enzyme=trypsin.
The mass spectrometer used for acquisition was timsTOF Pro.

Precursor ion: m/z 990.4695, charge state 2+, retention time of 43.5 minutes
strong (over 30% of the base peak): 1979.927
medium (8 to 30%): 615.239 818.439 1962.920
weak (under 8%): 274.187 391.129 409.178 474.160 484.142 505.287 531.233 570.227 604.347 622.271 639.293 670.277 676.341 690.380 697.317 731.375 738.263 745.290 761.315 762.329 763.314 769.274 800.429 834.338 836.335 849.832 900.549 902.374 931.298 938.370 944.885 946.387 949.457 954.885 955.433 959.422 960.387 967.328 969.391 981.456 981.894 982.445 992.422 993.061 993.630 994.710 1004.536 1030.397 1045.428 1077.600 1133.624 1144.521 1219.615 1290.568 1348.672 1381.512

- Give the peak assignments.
  274.187 (y(2)) | 690.380 (y(6)) | 818.439 (y(7)) | 1004.536 (y(9)) | 1348.672 (y(12)) | 731.375 (y(13)(2+)) | 391.129 (b(3)) | 761.315 (b(6)) | 1290.568 (b(11)) | 800.429 (y(7)-H2O) | 615.239 (b(5)-NH3) | 697.317 (b(6)-CH4SO) | 1045.428 (b(9)-H2O) | 981.456 (precursor-H2O(2+)) | 1979.927 (precursor)

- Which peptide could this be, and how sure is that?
  QM[Oxidation]DQLESQSVQSVETVR
Estimated confidence: confident, 99%

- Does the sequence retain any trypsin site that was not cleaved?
  None.